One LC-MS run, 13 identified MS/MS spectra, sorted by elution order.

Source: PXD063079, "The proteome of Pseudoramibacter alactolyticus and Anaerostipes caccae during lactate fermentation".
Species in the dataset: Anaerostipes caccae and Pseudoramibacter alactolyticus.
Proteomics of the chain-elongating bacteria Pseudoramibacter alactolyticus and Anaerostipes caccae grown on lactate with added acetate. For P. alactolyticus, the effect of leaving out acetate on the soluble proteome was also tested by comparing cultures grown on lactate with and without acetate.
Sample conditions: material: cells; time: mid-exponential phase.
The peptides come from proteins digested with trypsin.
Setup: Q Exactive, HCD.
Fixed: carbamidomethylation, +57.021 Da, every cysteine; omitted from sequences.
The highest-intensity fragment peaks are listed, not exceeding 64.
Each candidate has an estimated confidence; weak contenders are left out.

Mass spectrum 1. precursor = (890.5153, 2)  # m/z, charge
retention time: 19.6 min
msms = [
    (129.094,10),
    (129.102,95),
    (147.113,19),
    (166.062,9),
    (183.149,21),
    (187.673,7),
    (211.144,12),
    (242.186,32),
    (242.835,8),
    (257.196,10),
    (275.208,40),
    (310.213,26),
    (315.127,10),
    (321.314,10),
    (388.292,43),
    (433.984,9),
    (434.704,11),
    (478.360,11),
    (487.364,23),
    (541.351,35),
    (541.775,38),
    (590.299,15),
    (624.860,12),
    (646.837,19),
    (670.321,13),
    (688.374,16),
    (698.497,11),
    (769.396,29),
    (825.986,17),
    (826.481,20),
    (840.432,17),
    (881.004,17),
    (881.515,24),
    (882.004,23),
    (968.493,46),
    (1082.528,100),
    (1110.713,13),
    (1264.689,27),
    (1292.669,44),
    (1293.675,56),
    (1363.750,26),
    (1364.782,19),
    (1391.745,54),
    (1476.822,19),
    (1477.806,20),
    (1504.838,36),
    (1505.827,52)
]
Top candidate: EGNRNVVAGANPIVLKK isolated at M+1 [98%]
PTMs: none
Monoisotopic mass: 1778.0163 Da
Explained intensity: 71%
Labelled peaks:
  147.113 y1
  275.208 y2
  388.292 y3
  487.364 y4
  670.321 b6
  769.396 b7
  840.432 b8
  968.493 b10
  1082.528 b11
  541.775 b11++
  590.299 b12++
  1292.669 b13
  646.837 b13++
  1391.745 b14
  1504.838 b15
  129.102 y1-H2O
  257.196 y2-H2O
  1363.750 a14
  1476.822 a15
  881.004 precursor-H2O++
  881.515 precursor-NH3++
  183.149 PI-CO internal
  211.144 PI internal
  242.186 LK internal
  310.213 PIV internal
  1293.675 b13 iso1

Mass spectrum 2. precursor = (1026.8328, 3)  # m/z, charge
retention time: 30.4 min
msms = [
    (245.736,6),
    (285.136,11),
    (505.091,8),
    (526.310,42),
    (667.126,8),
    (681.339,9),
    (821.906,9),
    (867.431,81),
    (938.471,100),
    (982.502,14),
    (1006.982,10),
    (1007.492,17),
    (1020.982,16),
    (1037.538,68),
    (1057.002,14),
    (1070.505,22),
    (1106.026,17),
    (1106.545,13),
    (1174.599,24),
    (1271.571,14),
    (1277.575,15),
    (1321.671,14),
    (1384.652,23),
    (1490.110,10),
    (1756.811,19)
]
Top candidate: AAAPEEGRTCEVIKEDFHVAPEDIHTR isolated at M+1 [90%]
PTMs: only the fixed ones
Monoisotopic mass: 3076.4672 Da
Explained intensity: 77%
Labelled peaks:
  526.310 y4
  867.431 y7
  938.471 y8
  1037.538 y9
  1174.599 y10
  1321.671 y11
  1271.571 b12
  1384.652 b13
  1756.811 b16
  1020.982 b18++
  1070.505 b19++
  1106.026 b20++
  285.136 FH internal

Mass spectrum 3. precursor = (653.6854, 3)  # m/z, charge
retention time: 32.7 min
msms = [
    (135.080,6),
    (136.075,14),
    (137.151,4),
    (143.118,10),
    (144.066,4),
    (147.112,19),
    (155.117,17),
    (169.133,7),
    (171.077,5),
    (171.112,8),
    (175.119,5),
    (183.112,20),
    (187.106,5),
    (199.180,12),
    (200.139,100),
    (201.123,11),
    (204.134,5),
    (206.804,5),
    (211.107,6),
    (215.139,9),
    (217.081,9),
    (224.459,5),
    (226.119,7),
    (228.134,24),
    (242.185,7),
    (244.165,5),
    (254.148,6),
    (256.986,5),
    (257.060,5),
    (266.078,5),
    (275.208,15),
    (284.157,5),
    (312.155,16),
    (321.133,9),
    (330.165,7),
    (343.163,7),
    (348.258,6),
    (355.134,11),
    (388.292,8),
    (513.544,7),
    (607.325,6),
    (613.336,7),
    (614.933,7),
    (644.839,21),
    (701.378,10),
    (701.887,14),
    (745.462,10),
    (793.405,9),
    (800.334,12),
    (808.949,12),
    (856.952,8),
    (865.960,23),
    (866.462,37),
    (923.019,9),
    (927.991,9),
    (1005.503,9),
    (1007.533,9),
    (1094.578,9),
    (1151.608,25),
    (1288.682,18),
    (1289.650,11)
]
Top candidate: NLDTLLHGSFDKNDLKK isolated at M+1 [99%]
PTMs: none
Monoisotopic mass: 1957.0269 Da
Explained intensity: 56%
Labelled peaks:
  147.112 y1
  275.208 y2
  388.292 y3
  745.462 y6
  1007.533 y8
  1094.578 y9
  1151.608 y10
  1288.682 y11
  644.839 y11++
  701.378 y12++
  865.960 y15++
  228.134 b2
  343.163 b3
  856.952 y15-H2O++
  211.107 b2-NH3
  200.139 a2
  215.139 TL internal
  217.081 DT internal
  242.185 LK internal
  312.155 LDT-H2O internal
  330.165 LDT internal
  866.462 y15++ iso1

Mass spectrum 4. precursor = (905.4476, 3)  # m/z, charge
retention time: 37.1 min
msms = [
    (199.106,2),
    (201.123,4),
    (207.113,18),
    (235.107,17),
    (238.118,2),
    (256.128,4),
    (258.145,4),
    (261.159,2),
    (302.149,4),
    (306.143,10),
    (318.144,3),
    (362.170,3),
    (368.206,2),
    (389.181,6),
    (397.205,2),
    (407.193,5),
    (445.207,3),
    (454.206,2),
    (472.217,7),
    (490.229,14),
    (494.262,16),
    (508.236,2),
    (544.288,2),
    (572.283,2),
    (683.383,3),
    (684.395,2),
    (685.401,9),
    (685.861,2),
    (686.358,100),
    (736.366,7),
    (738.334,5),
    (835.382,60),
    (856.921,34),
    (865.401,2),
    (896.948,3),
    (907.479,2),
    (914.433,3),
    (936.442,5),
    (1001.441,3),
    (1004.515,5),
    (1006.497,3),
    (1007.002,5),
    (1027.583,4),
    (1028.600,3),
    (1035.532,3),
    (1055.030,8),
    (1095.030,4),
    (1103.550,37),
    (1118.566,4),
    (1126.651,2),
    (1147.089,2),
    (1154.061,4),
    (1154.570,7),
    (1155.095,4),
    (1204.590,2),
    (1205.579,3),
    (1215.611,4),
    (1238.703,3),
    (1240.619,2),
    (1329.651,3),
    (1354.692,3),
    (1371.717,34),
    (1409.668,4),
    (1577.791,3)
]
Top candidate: SFATTPPALDPEDPRNPALQEQYR isolated at M+1 [99%]
PTMs: none
Monoisotopic mass: 2712.3144 Da
Explained intensity: 66%
Labelled peaks:
  362.170 y5++
  907.479 y7
  1004.515 y8
  1118.566 y9
  1371.717 y11
  686.358 y11++
  856.921 y14++
  914.433 y15++
  1006.497 y17++
  1055.030 y18++
  1103.550 y19++
  1154.061 y20++
  1204.590 y21++
  235.107 b2
  306.143 b3
  407.193 b4
  508.236 b5
  1354.692 y11-NH3
  1095.030 y19-NH3++
  389.181 b4-H2O
  490.229 b5-H2O
  207.113 a2
  199.106 TP internal
  368.206 PRN internal
  397.205 TTPP internal
  494.262 PPALD internal
  1007.002 y17++ iso1
  1154.570 y20++ iso1

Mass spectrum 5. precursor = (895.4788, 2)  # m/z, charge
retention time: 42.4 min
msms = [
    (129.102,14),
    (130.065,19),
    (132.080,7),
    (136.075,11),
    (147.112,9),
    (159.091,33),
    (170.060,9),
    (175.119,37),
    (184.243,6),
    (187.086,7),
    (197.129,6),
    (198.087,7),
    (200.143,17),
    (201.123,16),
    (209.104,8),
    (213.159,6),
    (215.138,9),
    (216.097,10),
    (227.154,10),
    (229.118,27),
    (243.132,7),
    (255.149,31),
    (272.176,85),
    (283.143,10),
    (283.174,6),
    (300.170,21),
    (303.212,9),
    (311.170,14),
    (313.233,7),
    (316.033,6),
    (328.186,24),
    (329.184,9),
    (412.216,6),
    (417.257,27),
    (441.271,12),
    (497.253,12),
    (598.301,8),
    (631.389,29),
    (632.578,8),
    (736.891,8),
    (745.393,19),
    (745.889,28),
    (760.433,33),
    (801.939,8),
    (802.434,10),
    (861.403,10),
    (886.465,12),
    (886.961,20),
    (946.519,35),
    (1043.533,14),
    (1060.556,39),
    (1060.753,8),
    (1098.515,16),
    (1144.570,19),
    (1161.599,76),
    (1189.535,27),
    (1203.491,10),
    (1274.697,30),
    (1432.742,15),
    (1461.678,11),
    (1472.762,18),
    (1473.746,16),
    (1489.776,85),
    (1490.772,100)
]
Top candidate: WLGGTLTNWETINKR isolated at M+1 [99%]
PTMs: none
Monoisotopic mass: 1787.9319 Da
Explained intensity: 69%
Labelled peaks:
  175.119 y1
  303.212 y2
  417.257 y3
  631.389 y5
  760.433 y6
  946.519 y7
  1060.556 y8
  1161.599 y9
  1274.697 y10
  1432.742 y12
  1489.776 y13
  745.393 y13++
  801.939 y14++
  300.170 b2
  1043.533 y8-NH3
  1144.570 y9-NH3
  1472.762 y13-NH3
  497.253 b5-H2O
  272.176 a2
  886.465 precursor-NH3++
  197.129 TL-H2O internal
  198.087 TN-H2O internal
  215.138 TL internal
  216.097 TN internal
  311.170 LTN-H2O internal
  329.184 LTN internal
  159.091 immonium W
  745.889 y13++ iso1
  802.434 y14++ iso1
  886.961 precursor-NH3++ iso1
  1490.772 y13 iso1

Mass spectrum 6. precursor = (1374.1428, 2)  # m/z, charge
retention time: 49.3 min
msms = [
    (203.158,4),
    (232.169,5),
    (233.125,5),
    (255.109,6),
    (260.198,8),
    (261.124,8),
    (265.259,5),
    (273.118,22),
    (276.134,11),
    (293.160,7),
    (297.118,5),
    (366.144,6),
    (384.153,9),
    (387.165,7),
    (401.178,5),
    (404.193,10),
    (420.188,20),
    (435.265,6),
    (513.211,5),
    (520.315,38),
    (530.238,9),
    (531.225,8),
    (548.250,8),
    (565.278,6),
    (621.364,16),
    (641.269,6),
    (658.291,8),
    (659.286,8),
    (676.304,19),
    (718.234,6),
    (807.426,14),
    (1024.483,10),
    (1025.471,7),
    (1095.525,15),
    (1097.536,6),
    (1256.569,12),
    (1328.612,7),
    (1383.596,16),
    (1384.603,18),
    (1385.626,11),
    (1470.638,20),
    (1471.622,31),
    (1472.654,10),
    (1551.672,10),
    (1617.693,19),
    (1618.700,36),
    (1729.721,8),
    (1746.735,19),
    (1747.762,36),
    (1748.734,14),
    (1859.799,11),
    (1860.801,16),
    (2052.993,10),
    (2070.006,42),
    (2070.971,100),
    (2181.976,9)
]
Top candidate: GSQFQQPLLEFSGACAGCGETPYIK isolated at M+2 [99%]
PTMs: only the fixed ones
Monoisotopic mass: 2744.2574 Da
Explained intensity: 56%
Labelled peaks:
  260.198 y2
  520.315 y4
  621.364 y5
  807.426 y7
  1024.483 y9
  1095.525 y10
  1383.596 y13
  1470.638 y14
  1617.693 y15
  1746.735 y16
  1859.799 y17
  2070.006 y19
  273.118 b3
  420.188 b4
  548.250 b5
  676.304 b6
  1729.721 y16-NH3
  255.109 b3-H2O
  530.238 b5-H2O
  531.225 b5-NH3
  658.291 b6-H2O
  659.286 b6-NH3
  261.124 PY internal
  276.134 QF internal
  404.193 QFQ internal
  1384.603 y13 iso1
  1618.700 y15 iso1
  1860.801 y17 iso1

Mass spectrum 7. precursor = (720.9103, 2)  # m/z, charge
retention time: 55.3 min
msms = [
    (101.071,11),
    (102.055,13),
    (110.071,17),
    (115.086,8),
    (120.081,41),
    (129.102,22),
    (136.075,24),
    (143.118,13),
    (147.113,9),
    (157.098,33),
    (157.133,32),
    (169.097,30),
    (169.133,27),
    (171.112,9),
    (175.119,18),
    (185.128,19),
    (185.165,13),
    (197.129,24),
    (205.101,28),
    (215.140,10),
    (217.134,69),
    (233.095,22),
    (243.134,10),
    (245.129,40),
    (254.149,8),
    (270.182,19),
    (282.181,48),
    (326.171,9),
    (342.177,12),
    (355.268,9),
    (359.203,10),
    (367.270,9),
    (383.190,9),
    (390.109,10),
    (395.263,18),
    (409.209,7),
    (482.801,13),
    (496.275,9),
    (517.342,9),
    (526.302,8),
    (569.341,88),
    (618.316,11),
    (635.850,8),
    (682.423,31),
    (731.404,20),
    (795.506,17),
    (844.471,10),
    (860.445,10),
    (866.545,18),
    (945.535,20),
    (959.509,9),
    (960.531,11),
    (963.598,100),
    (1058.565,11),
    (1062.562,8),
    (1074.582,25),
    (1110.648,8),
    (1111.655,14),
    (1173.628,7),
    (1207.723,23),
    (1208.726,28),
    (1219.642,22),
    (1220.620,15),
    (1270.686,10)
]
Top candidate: TMPFPAIIPIPSR isolated at M+1 [99%]
PTMs: none
Monoisotopic mass: 1438.8006 Da
Explained intensity: 40%
Labelled peaks:
  175.119 y1
  359.203 y3
  569.341 y5
  682.423 y6
  795.506 y7
  866.545 y8
  963.598 y9
  1207.723 y11
  233.095 b2
  342.177 y3-NH3
  205.101 a2
  282.181 PAI internal
  395.263 PAII internal
  526.302 PFPAI internal
  120.081 immonium F
  1208.726 y11 iso1

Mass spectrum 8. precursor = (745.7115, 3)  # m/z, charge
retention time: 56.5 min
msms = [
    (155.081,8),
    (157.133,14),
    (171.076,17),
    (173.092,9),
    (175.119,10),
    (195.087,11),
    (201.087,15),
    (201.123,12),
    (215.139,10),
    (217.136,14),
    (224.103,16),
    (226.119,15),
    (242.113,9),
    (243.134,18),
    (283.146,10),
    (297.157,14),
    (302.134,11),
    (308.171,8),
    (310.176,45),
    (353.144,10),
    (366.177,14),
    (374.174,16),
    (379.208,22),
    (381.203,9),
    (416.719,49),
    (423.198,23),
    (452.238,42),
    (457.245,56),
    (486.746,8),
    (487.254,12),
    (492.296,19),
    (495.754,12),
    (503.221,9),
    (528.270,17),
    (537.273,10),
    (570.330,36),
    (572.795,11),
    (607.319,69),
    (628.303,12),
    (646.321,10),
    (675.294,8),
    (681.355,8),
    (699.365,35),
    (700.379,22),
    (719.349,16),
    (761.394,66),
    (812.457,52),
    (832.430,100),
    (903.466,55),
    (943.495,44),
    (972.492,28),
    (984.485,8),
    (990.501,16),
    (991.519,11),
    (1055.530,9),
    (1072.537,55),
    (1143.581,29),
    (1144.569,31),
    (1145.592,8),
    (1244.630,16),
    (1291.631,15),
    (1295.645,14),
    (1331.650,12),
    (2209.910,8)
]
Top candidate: AIGHLDPGAASTAEMLEIFYK isolated at M+1 [99%]
PTMs: none
Monoisotopic mass: 2233.1089 Da
Explained intensity: 83%
Labelled peaks:
  310.176 y2
  457.245 y3
  570.330 y4
  699.365 y5
  812.457 y6
  943.495 y7
  1072.537 y8
  1143.581 y9
  1244.630 y10
  1331.650 y11
  379.208 b4
  492.296 b5
  607.319 b6
  761.394 b8
  381.203 b8++
  832.430 b9
  416.719 b9++
  903.466 b10
  452.238 b10++
  990.501 b11
  495.754 b11++
  1291.631 b14
  646.321 b14++
  681.355 y5-H2O
  972.492 b11-H2O
  486.746 b11-H2O++
  537.273 b12-H2O++
  1144.569 b13-H2O
  572.795 b13-H2O++
  157.133 a2
  155.081 PG internal
  173.092 TA internal
  195.087 GH internal
  201.087 AE internal
  215.139 LE-CO internal
  226.119 PGA internal
  243.134 LE internal
  297.157 PGAA internal
  302.134 TAE internal
  308.171 IGH internal
  366.177 HLD internal
  374.174 EML internal
  423.198 GHLD internal
  503.221 EMLE internal

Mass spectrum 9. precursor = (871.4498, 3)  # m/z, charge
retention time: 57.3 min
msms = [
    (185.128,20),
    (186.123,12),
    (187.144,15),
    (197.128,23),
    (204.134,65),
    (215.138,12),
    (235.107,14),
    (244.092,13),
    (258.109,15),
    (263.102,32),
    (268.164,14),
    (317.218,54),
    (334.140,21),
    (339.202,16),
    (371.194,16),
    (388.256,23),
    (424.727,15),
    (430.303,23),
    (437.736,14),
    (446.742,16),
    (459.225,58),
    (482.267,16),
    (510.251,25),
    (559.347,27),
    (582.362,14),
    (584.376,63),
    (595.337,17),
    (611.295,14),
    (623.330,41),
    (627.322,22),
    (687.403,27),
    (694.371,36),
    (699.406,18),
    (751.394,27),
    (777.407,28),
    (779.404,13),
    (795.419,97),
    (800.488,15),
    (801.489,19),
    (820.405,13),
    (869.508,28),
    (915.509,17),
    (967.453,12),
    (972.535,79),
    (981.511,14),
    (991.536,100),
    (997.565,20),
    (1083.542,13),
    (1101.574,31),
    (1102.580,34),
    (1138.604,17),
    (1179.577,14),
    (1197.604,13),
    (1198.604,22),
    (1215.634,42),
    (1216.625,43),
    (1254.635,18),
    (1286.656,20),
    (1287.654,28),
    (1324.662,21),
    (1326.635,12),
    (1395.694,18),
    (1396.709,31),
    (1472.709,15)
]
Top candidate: ALGMHIATPVFDAANEGDIQELLGK isolated at M+2 [99%]
PTMs: none
Monoisotopic mass: 2609.3159 Da
Explained intensity: 73%
Labelled peaks:
  204.134 y2
  317.218 y3
  430.303 y4
  559.347 y5
  687.403 y6
  800.488 y7
  915.509 y8
  972.535 y9
  1101.574 y10
  1215.634 y11
  1286.656 y12
  1472.709 y14
  185.128 b2
  510.251 b5
  623.330 b6
  694.371 b7
  795.419 b8
  446.742 b9++
  991.536 b10
  1138.604 b11
  627.322 b12++
  1324.662 b13
  1395.694 b14
  186.123 y2-H2O
  1197.604 y11-H2O
  1198.604 y11-NH3
  777.407 b8-H2O
  437.736 b9-H2O++
  595.337 a6
  197.128 PV internal
  235.107 FD-CO internal
  244.092 NE internal
  258.109 QE internal
  263.102 FD internal
  334.140 FDA internal
  371.194 IQE internal
  459.225 PVFD internal
  801.489 y7 iso1
  1102.580 y10 iso1
  1287.654 y12 iso1
  1396.709 b14 iso1

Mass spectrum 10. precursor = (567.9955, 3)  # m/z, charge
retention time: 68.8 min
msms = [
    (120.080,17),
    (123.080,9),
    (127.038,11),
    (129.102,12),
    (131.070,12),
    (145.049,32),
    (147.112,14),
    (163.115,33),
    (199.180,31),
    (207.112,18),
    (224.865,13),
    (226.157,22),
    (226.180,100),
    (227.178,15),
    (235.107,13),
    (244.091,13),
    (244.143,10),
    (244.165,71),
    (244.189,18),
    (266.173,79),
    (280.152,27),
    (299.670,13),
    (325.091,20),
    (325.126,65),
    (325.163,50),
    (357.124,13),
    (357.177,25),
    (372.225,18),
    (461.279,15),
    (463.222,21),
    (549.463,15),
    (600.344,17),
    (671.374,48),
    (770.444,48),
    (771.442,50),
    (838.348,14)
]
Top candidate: IISFIDQIVAEVGAPK isolated at M+2 [99%]
PTMs: none
Monoisotopic mass: 1698.9556 Da
Explained intensity: 42%
Labelled peaks:
  147.112 y1
  244.165 y2
  372.225 y4
  600.344 y6
  671.374 y7
  770.444 y8
  227.178 b2
  461.279 b4
  129.102 y1-H2O
  226.157 y2-H2O
  199.180 a2
  357.177 IDQ internal
  463.222 SFID internal
  120.080 immonium F
  771.442 y8 iso1

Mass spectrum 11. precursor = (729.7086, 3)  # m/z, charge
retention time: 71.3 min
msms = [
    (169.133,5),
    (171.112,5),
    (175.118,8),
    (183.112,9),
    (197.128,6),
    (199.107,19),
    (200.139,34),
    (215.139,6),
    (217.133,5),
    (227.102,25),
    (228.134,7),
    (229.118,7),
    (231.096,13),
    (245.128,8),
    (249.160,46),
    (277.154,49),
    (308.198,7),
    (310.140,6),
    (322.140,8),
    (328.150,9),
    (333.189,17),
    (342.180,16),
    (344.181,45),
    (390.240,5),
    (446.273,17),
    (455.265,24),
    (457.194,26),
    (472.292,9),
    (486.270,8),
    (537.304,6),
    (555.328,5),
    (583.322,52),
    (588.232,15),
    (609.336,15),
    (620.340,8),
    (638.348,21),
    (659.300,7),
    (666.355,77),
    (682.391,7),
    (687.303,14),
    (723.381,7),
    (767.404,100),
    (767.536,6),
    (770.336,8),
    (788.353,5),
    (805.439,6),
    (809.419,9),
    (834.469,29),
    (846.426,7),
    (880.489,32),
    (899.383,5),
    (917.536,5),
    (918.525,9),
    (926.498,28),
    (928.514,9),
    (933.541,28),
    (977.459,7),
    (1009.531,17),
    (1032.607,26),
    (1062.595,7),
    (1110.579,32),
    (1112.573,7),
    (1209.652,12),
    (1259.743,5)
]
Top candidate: LYLPTEEMVTEITGYIGTR isolated at M+1 [99%]
PTMs: none
Monoisotopic mass: 2185.0977 Da
Explained intensity: 57%
Labelled peaks:
  175.118 y1
  333.189 y3
  446.273 y4
  609.336 y5
  666.355 y6
  767.404 y7
  880.489 y8
  1009.531 y9
  1110.579 y10
  1209.652 y11
  277.154 b2
  390.240 b3
  846.426 b7
  977.459 b8
  249.160 a2
  171.112 IG internal
  197.128 IT-H2O internal
  199.107 PT internal
  215.139 IT internal
  231.096 TE internal
  310.140 PTE-H2O internal
  322.140 TGY internal
  328.150 PTE internal
  344.181 TEI internal
  457.194 PTEE internal
  588.232 PTEEM internal
  687.303 PTEEMV internal

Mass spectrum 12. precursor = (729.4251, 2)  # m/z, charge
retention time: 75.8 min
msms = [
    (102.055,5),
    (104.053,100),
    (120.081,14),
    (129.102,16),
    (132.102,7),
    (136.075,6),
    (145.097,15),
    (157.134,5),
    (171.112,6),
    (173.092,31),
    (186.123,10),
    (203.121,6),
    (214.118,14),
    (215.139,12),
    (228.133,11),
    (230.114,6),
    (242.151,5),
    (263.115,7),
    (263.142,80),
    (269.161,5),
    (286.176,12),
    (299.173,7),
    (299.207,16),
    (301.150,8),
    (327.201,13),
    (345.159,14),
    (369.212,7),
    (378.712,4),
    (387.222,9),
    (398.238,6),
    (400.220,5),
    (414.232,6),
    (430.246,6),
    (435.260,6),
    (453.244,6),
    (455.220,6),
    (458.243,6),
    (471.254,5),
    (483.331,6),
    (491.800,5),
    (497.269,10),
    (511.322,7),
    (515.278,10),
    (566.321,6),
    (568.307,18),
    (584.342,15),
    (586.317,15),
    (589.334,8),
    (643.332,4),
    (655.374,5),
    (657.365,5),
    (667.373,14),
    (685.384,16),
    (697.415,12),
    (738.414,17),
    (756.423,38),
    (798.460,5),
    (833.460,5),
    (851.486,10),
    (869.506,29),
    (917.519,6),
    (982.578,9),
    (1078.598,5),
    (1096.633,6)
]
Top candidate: TALTGAAVAILGGVML [99%]
PTMs: none
Monoisotopic mass: 1456.8323 Da
Explained intensity: 70%
Labelled peaks:
  132.102 y1
  263.142 y2
  589.334 y6
  173.092 b2
  286.176 b3
  387.222 b4
  515.278 b6
  586.317 b7
  685.384 b8
  756.423 b9
  869.506 b10
  982.578 b11
  1096.633 b13
  369.212 b4-H2O
  497.269 b6-H2O
  568.307 b7-H2O
  667.373 b8-H2O
  738.414 b9-H2O
  851.486 b10-H2O
  145.097 a2
  171.112 AV internal
  214.118 GGV internal
  215.139 LT internal
  228.133 LGG internal
  230.114 TGA internal
  242.151 AAV internal
  301.150 TGAA internal
  327.201 LGGV internal
  345.159 GGVM internal
  104.053 immonium M

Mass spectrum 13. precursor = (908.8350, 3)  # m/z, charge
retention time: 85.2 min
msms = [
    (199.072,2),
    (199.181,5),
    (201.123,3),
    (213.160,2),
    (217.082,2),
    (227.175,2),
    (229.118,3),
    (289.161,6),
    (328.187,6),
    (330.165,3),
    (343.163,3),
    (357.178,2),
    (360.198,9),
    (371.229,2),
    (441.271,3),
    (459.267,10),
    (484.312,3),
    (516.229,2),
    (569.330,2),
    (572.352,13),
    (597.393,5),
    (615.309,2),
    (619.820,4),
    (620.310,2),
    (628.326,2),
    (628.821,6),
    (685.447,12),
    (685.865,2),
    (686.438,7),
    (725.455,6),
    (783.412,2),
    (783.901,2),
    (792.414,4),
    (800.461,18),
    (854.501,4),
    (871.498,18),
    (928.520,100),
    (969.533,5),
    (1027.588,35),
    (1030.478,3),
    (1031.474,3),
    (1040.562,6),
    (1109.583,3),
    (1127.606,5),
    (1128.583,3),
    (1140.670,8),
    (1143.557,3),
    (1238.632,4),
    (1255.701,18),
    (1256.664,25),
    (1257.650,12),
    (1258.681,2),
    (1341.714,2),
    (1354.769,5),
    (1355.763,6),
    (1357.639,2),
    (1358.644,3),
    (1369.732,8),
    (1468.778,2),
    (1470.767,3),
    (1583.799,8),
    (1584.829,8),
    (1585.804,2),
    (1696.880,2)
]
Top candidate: LIKEIQEDASELVDLVGADIIVAGGR isolated at M+1 [99%]
PTMs: none
Monoisotopic mass: 2722.4753 Da
Explained intensity: 78%
Labelled peaks:
  289.161 y3
  360.198 y4
  459.267 y5
  572.352 y6
  800.461 y8
  871.498 y9
  928.520 y10
  1027.588 y11
  1140.670 y12
  1255.701 y13
  1354.769 y14
  227.175 b2
  484.312 b4
  597.393 b5
  725.455 b6
  854.501 b7
  969.533 b8
  1040.562 b9
  1127.606 b10
  628.821 b11++
  1369.732 b12
  1468.778 b13
  1583.799 b14
  792.414 b14++
  1696.880 b15
  1109.583 b10-H2O
  1238.632 b11-H2O
  619.820 b11-H2O++
  620.310 b11-NH3++
  783.412 b14-H2O++
  783.901 b14-NH3++
  199.181 a2
  199.072 SE-H2O internal
  201.123 DL-CO internal
  213.160 LV internal
  217.082 SE internal
  229.118 DL internal
  328.187 LVD internal
  330.165 SEL internal
  343.163 VGAD internal
  357.178 GADI internal
  371.229 IKE internal
  441.271 LVDL internal
  1355.763 y14 iso1